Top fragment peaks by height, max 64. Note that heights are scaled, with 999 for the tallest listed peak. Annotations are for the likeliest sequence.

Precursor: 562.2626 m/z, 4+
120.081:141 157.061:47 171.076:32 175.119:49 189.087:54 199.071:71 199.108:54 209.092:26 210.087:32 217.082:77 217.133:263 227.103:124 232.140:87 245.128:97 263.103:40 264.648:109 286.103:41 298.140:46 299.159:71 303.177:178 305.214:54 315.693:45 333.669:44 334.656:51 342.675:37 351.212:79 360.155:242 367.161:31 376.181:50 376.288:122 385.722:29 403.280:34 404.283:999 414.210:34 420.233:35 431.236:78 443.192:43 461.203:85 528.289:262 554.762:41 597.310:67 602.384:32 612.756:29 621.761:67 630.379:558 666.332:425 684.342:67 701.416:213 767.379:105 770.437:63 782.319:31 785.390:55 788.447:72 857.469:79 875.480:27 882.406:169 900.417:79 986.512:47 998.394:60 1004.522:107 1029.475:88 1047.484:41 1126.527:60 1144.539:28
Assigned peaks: immonium F 120.08 | internal-TS-H2O 171.08 | y1 175.12 | internal-TS 189.09 | internal-SE-H2O 199.07 | internal-PE-CO 199.11 | internal-PE-H2O 209.09 | internal-SE 217.08 | internal-PF-CO 217.13 | internal-PE 227.10 | y2 232.14 | internal-PF 245.13 | internal-FD 263.10 | y5++ 264.65 | internal-PEA 298.14 | y6-H3PO4++ 299.16 | y3 303.18 | intact tag 305.21 | y7-H3PO4++ 342.68 | internal-PFD 360.16 | a1 376.29 | b1 404.28 | y4-NH3 414.21 | y4 431.24 | internal-SEPF 461.20 | y5 528.29 | y6-H3PO4 597.31 | a3 602.38 | y11-H2O++ 612.76 | y11++ 621.76 | b3 630.38 | y7-H3PO4 684.34 | b4 701.42 | b5-H2O 770.44 | y7 782.32 | y8-H3PO4 785.39 | b5 788.45 | b6-H2O 857.47 | b6 875.48 | y9-H3PO4 900.42 | b7-H2O 986.51 | y9 998.39 | b7 1004.52 | y10-H3PO4 1047.48 | y11-H3PO4 1144.54
Plausible peptides:
1. [+304.2071]-VPEASSEPFDTSS[+79.9663]PQAGR - 99%
Modified residues: a TMTpro tag on the N-terminus and phosphorylation on S13
Mass error: -0.5 ppm
Bond coverage: 13 of 17
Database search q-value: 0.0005
Source protein: Zinc fingers and homeoboxes protein 3 (ZHX3, Q9H4I2)
Position in protein: 934-951
Order not fixed by the main ion series: P2-E3, P8-F9, D10-T11, S12-S13

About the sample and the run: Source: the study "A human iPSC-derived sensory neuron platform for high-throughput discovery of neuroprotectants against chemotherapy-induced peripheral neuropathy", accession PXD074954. This one is from Homo sapiens. Recorded for this sample: run type: fraction series; extract: Fe-NTA phosphopeptide enrichment; fraction: 19. Protease for the digest: trypsin. Peptides were fragmented with HCD and the spectra were recorded on Orbitrap Ascend.